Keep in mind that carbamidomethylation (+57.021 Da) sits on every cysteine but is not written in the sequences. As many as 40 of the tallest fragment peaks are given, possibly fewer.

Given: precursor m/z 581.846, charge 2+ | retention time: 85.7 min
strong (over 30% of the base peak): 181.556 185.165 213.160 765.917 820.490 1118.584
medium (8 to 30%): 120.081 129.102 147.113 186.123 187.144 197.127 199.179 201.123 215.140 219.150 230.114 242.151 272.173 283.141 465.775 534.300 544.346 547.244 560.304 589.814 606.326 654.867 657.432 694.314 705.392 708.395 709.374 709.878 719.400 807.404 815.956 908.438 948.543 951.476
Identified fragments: 147.11: y1 +K, 544.35: y5, 657.43: y6 +I, 820.49: y7 +Y, 948.54: y8 +Q, 215.14: b2 +LT, 129.10: y1-H2O, 186.12: y2-H2O, 197.13: b2-H2O, 187.14: a2
Candidate: LTQYILNLGK
Confidence: 99%
Modified residues: none
Explained intensity: 21%
Backbone bonds with an ion: 5 of 9
Species: Mus musculus
Measured neutral mass: 1161.677 Da
Peptide ends: one end was not made by the enzyme
Order taken from the database: L1-T2, L6-G9

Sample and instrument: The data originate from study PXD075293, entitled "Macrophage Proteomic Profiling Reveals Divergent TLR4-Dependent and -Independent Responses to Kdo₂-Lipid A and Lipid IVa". The analysed material came from Mus musculus. Recorded for this sample: strain: immortalized bone-marrow-derived macrophages (iBMDM); material: cells; genotype: wild type; treatment: Pam3CSK4 priming then transfected Kdo2-lipid A (double stimulation); time: 6 h priming then 24 h transfection. Proteins were digested with trypsin. Instrument: LTQ Orbitrap Elite, HCD.